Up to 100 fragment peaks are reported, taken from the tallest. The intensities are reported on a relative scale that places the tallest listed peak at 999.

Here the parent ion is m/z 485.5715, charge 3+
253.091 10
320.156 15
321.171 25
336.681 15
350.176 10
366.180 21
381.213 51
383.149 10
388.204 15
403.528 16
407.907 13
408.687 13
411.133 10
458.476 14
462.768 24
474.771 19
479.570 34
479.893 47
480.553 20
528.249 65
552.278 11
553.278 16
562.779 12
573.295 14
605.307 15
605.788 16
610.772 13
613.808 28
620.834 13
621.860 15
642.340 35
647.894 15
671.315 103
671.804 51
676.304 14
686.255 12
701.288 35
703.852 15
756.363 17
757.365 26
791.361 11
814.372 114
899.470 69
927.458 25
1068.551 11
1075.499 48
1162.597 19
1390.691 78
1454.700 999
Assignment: LDHK[+58.0055]FDLM[+15.9949]YAK
How sure: 75%
Competing matches: something unlisted (25%)
Peak assignments: 1454.700 [prec], 814.372 [b6], 671.315 [y10++], 528.249 [y4], 381.213 [y3], 479.893 [prec-NH3+++], 479.570 [prec-H2O+++], 927.458 [b7], 321.171 [y5++], 366.180 [b3], 1162.597 [y9-CH4SO], 756.363 [y6], 610.772 [b9-NH3++], 552.278 [b4], 350.176 [b5++]

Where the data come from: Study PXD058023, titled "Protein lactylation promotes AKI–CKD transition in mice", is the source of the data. Source species: Mus musculus. Sample conditions: material: kidney. Digestion protease: trypsin. Instrument of acquisition: timsTOF Pro. Fragment peaks have been charge-reduced to 1+ wherever their charge could be determined.